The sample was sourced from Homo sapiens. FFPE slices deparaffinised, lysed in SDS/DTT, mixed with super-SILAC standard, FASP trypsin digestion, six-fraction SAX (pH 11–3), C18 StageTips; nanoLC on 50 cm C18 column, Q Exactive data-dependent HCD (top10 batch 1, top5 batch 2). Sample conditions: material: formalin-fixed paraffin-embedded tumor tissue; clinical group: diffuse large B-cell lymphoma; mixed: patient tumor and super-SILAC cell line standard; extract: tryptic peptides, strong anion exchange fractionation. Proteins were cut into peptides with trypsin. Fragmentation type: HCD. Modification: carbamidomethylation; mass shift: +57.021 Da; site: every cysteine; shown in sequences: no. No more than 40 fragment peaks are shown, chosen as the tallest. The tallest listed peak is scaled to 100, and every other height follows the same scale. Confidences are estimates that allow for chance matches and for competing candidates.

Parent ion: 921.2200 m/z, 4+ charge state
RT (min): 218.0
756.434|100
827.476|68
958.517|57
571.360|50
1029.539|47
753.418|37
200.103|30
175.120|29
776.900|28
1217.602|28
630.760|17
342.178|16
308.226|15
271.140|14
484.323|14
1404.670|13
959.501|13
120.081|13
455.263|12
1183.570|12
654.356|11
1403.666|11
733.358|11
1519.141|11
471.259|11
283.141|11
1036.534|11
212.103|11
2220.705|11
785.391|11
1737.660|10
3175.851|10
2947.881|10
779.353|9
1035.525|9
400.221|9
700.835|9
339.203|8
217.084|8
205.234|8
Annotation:
ion	m/z
y1 +R	175.120
y4 +PVL	484.323
y5 +S	571.360
y7 +GQ	756.434
y8 +A	827.476
y9 +M	958.517
y10 +A	1029.539
y12 +GM	1217.602
y14 +DA	1403.666
b2 +AQ	200.103
b3 +A	271.140
b4 +A	342.178
b5 +L	455.263
b7 +QA	654.356
b8 +V	753.418
b11-H2O	1036.534
y14 M+1	1404.670
Sequence: AQAALQAVN[+0.9840]SVQSGNLALAASAAAVDAGMAMAGQSPVLR [35%]; else AQAALQAVNSVQSGNLALAASAAAVDAGMAMAGQSPVLR isolated at M+1 [20%]; else AQAALQAVNSVQSGN[+0.9840]LALAASAAAVDAGMAMAGQSPVLR [20%]; else AQAALQAVNSVQ[+0.9840]SGNLALAASAAAVDAGMAMAGQSPVLR [10%]
Source protein: Polypyrimidine tract-binding protein 1 (PTBP1, P26599)
Residues: 147-185
Species: Homo sapiens